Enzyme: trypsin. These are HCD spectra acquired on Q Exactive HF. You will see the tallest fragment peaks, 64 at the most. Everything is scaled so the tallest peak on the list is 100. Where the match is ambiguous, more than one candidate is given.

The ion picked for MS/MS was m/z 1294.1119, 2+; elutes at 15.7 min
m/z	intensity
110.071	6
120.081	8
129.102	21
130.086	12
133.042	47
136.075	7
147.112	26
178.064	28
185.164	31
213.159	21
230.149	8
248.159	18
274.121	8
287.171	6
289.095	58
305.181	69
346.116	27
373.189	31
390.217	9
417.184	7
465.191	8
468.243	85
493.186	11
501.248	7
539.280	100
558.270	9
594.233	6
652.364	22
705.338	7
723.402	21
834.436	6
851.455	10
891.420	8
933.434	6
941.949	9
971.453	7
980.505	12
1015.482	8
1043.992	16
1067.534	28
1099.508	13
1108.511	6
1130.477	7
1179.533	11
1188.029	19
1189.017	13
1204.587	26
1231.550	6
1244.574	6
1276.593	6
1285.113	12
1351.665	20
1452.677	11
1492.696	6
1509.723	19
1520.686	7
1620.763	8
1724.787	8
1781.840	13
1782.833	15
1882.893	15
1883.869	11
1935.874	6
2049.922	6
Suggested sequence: VIC(+57.02)QGFTGSQGTFHSEQAIAYGTK 99%
Formula: C113H171N31O37S | Calculated monoisotopic mass: 2586.2173 Da | Precursor error: -3.1 ppm | Intensity explained: 87%
Annotated peaks: 539.280 y5 | 468.243 y4 | 305.181 y3 | 289.095 int. C(+57.02)Q | 133.042 Imm-C(cam) | 185.164 a2 | 373.189 b3 | 1067.534 y10 | 346.116 int. C(+57.02)QG | 1204.587 y11 | 147.112 y1 | 652.364 y6 | 723.402 y7 | 129.102 y1-18 | 213.159 b2 | 1351.665 y12 | 1188.029 y22(2+) | 1509.723 y14 | 248.159 y2 | 1043.992 y20(2+) | 1782.833 y17 M+1 | 1882.893 y18 | 1099.508 y21-17(2+) | 1781.840 y17 | 130.086 y1-17 | 980.505 y9 | 1285.113 parent-18(2+) | 493.186 int. C(+57.02)QGF | 1179.533 y22-17(2+) | 851.455 y8 | 558.270 b5 | 941.949 y18(2+) | 891.420 y17(2+) | 1620.763 y15-17 | 120.081 Imm-F | 230.149 y2-18 | 274.121 int. IC(+57.02) | 1015.482 y19(2+) | 1520.686 b14 | 705.338 b6 | 501.248 b4 | 136.075 Imm-Y | 1935.874 b18 | 834.436 y8-17 | 110.071 Imm-H | 1492.696 y14-17 | 1244.574 y23(2+) | 287.171 y3-18 | 933.434 y18-17(2+)